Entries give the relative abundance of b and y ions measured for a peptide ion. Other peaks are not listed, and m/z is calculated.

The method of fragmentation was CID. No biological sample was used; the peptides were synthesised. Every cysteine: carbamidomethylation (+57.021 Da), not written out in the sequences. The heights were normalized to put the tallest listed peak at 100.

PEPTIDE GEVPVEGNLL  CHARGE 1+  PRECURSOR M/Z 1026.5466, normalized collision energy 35
286.140 <1> b3
359.229 <1> y3
383.193 <2> b4
416.250 <1> y4
482.261 <2> b5
545.293 <10> y5
611.304 <10> b6
644.361 <1> y6
668.325 <4> b7
741.414 <100> y7
782.368 <10> b8
840.483 <15> y8
895.452 <58> b9
969.525 <1> y9

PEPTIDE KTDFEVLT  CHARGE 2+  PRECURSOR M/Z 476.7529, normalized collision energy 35
230.150 <2> b2
233.150 <17> y2
246.626 <1> b4²⁺
332.218 <4> y3
345.177 <3> b3
360.682 <1> b6²⁺
461.261 <4> y4
492.245 <6> b4
608.329 <1> y5
621.288 <20> b5
720.356 <84> b6
723.356 <1> y6
824.404 <1> y7
833.440 <100> b7

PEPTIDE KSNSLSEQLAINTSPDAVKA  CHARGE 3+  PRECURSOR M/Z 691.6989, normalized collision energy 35
218.150 <7> y2
252.145 <1> y5²⁺
317.218 <1> y3
330.177 <1> b3
344.187 <1> y7²⁺
388.255 <1> y4
417.209 <1> b4
437.717 <1> b8²⁺
494.259 <1> b9²⁺
503.282 <1> y5
508.275 <2> y10²⁺
529.777 <4> b10²⁺
530.293 <4> b5
586.320 <6> b11²⁺
600.335 <7> y6
617.325 <1> b6
643.341 <13> b12²⁺
664.364 <8> y13²⁺
728.886 <4> y14²⁺
737.381 <3> b14²⁺
746.368 <1> b7
772.402 <2> y15²⁺
788.415 <4> y8
843.421 <3> b16²⁺
872.460 <3> y17²⁺
874.427 <2> b8
878.939 <4> b17²⁺
902.458 <6> y9
928.473 <100> b18²⁺
929.481 <20> y18²⁺
972.997 <57> y19²⁺
987.511 <2> b9
992.521 <6> b19²⁺
1015.542 <3> y10
1058.548 <3> b10
1086.579 <2> y11
1171.632 <2> b11
1199.663 <1> y12
1285.675 <1> b12
1327.722 <1> y13
1386.722 <1> b13
1473.754 <1> b14

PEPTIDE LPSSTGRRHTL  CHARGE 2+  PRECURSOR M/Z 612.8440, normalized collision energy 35
211.144 <2> b2
233.150 <1> y2
298.176 <1> b3
350.193 <2> b7²⁺
370.208 <8> y3
370.220 <8> y6²⁺
385.208 <1> b4
420.744 <6> y7²⁺
428.243 <2> b8²⁺
464.260 <4> y8²⁺
486.256 <1> b5
496.773 <23> b9²⁺
507.776 <6> y9²⁺
526.310 <27> y4
543.277 <2> b6
547.297 <50> b10²⁺
556.302 <100> y10²⁺
682.411 <2> y5
699.378 <4> b7
739.432 <1> y6
840.480 <2> y7
855.480 <11> b8
1014.544 <1> y9
1111.597 <1> y10

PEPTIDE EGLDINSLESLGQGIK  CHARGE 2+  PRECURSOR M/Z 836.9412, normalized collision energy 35
260.197 <1> y2
300.155 <2> b3
317.218 <10> y3
415.182 <9> b4
416.232 <1> y8²⁺
445.277 <6> y4
472.774 <1> y9²⁺
502.298 <49> y5
516.290 <1> y10²⁺
528.266 <10> b5
573.312 <1> y11²⁺
615.382 <18> y6
629.854 <2> y12²⁺
642.309 <6> b6
687.367 <1> y13²⁺
702.414 <67> y7
729.341 <5> b7
743.909 <2> y14²⁺
772.420 <1> y15²⁺
831.457 <4> y8
842.425 <1> b8
944.541 <36> y9
971.468 <11> b9
1031.573 <58> y10
1058.500 <4> b10
1145.616 <100> y11
1171.584 <8> b11
1228.606 <3> b12
1258.700 <16> y12
1356.664 <8> b13
1373.727 <12> y13
1413.686 <2> b14
1486.811 <1> y14
1526.770 <8> b15
1543.833 <1> y15

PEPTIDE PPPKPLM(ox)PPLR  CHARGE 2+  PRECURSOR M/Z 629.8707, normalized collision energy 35
175.119 <1> y1
195.113 <2> b2
259.160 <1> b5²⁺
288.203 <1> y2
292.166 <1> b3
315.176 <1> y5²⁺
385.256 <1> y3
389.220 <1> b7²⁺
420.244 <10> y7²⁺
420.261 <10> b4
482.309 <4> y4
484.292 <5> y8²⁺
486.273 <1> b9²⁺
517.313 <1> b5
532.818 <19> y9²⁺
542.815 <1> b10²⁺
581.344 <100> y10²⁺
742.428 <1> y6
777.433 <2> b7
839.481 <44> y7
874.486 <1> b8
967.576 <2> y8
971.538 <1> b9
1064.629 <23> y9
1084.622 <2> b10
1161.681 <1> y10

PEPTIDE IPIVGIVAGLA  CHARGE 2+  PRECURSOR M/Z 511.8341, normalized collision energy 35
203.139 <5> y2
211.144 <1> b2
260.160 <10> y3
324.228 <4> b3
331.198 <18> y4
423.297 <15> b4
430.266 <27> y5
480.318 <11> b5
543.350 <3> y6
593.402 <28> b6
600.372 <9> y7
692.471 <27> b7
699.440 <5> y8
763.508 <23> b8
812.524 <1> y9
820.529 <100> b9
933.613 <17> b10